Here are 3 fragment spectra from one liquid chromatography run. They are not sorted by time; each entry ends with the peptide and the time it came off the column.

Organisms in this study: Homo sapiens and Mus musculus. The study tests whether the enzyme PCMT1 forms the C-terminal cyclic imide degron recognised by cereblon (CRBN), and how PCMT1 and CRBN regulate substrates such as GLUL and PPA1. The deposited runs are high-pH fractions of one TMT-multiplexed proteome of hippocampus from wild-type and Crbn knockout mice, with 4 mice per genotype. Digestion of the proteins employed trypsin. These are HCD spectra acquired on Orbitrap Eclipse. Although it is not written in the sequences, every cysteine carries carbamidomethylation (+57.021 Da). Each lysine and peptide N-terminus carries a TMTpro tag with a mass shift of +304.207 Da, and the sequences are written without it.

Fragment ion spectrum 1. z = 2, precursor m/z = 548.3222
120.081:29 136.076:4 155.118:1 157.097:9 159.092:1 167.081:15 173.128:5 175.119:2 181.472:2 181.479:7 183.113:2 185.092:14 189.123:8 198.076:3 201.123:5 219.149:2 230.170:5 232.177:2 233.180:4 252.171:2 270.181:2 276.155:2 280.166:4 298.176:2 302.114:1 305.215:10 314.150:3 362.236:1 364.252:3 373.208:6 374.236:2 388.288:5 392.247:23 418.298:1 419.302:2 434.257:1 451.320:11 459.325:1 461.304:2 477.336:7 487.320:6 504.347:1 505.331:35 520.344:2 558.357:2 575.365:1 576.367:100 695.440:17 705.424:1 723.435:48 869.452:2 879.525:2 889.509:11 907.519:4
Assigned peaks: 120.081 (F immonium) | 157.097 (PS-CO internal) | 167.081 (PS-H2O internal) | 173.128 (SI-CO internal) | 183.113 (SI-H2O internal) | 185.092 (PS internal) | 189.123 (y2) | 201.123 (SI internal) | 276.155 (y3) | 280.166 (PSI-H2O internal) | 298.176 (PSI internal) | 305.215 (intact tag) | 364.252 (a1) | 373.208 (y4) | 392.247 (b1) | 477.336 (a2) | 487.320 (b2-H2O) | 505.331 (b2) | 558.357 (b3-H2O) | 576.367 (b3) | 695.440 (a4) | 705.424 (b4-H2O) | 723.435 (b4) | 879.525 (a6) | 889.509 (b6-H2O) | 907.519 (b6)
Putative peptide: SIAFPSIG (99%)
RT (min): 119.5

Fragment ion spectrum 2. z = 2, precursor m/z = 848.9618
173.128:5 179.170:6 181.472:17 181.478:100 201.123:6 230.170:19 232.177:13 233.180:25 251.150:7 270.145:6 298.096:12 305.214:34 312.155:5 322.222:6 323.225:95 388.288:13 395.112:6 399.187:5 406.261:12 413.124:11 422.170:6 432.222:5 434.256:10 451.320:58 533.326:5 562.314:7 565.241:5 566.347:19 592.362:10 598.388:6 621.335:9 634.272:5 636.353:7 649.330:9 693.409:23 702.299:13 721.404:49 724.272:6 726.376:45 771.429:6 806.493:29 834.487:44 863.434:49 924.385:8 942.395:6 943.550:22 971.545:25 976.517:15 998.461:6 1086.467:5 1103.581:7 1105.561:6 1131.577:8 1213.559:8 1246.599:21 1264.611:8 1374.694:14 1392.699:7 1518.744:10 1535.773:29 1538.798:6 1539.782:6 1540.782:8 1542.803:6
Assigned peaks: 305.214 (intact tag) | 413.124 (HCD internal) | 432.222 (y4++) | 451.320 (y1) | 566.347 (y2) | 592.362 (b3) | 693.409 (a4) | 721.404 (b4) | 726.376 (y3) | 806.493 (a5) | 834.487 (b5) | 863.434 (y4) | 943.550 (a6) | 971.545 (b6) | 976.517 (y5) | 1103.581 (a7) | 1105.561 (y6) | 1131.577 (b7) | 1246.599 (b8)
Putative peptide: SLSELHCDK (99%)
RT (min): 74.8

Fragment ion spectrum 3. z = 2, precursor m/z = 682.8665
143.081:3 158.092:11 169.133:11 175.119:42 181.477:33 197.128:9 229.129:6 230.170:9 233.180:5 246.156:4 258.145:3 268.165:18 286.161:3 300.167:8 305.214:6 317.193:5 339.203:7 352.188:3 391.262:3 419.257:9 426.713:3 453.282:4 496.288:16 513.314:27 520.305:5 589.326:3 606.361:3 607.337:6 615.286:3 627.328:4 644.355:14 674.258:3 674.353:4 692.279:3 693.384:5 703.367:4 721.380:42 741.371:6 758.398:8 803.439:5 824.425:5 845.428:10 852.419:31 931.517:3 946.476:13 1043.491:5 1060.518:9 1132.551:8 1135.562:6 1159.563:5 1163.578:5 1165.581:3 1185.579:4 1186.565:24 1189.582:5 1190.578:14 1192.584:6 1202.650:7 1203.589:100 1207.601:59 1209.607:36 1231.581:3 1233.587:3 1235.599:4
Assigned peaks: 158.092 (y1-NH3) | 175.119 (y1) | 229.129 (y2-NH3) | 246.156 (y2) | 268.165 (PVA internal) | 300.167 (y3-NH3) | 305.214 (intact tag) | 317.193 (y3) | 339.203 (PVAA internal) | 391.262 (a1) | 419.257 (b1) | 496.288 (y5-NH3) | 513.314 (y5) | 520.305 (b2) | 589.326 (b3-H2O) | 607.337 (b3) | 627.328 (y6-NH3) | 644.355 (y6) | 674.353 (precursor-NH3++) | 693.384 (a4) | 703.367 (b4-H2O) | 721.380 (b4) | 741.371 (y7-NH3) | 758.398 (y7) | 824.425 (a5) | 845.428 (y8) | 852.419 (b5) | 946.476 (y9)
Putative peptide: NTSNMPVAAR (99%)
RT (min): 59.8